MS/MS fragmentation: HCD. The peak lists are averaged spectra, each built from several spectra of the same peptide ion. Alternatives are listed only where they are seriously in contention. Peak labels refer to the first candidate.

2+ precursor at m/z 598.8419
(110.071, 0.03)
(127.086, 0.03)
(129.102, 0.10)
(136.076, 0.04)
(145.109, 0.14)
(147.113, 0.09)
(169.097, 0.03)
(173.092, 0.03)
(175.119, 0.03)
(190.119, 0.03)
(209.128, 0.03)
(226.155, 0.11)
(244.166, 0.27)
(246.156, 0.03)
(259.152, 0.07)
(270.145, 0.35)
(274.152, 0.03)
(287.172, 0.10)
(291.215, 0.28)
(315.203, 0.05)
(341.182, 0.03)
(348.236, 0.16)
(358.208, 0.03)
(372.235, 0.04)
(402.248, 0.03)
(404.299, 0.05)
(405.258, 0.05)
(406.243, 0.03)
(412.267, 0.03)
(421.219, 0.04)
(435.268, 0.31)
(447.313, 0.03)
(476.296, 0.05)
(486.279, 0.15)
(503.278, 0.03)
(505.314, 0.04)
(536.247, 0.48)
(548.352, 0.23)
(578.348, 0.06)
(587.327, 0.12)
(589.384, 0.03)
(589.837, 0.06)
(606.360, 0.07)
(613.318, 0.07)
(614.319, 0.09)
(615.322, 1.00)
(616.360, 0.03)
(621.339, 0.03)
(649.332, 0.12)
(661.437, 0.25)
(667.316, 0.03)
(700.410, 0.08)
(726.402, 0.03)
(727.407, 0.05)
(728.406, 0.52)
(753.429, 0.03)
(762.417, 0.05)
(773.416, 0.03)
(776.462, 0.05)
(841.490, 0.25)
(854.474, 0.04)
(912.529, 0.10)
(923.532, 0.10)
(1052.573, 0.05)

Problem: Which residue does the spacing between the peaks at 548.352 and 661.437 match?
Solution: The gap comes to 113.085. The residue that fits is leucine or isoleucine (L/I), residue mass 113.084.

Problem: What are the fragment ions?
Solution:
  291.22 y1
  348.24 y2
  435.27 y3
  548.35 y4
  661.44 y5
  776.46 y6
  923.53 y7
  274.15 b1
  421.22 b2
  536.25 b3
  649.33 b4
  762.42 b5
  246.16 a1
  621.34 a4
  589.84 precursor-H2O^2
  145.11 tag ion

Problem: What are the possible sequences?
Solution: (itraq4)-EFDLLSGK(itraq4) 0.99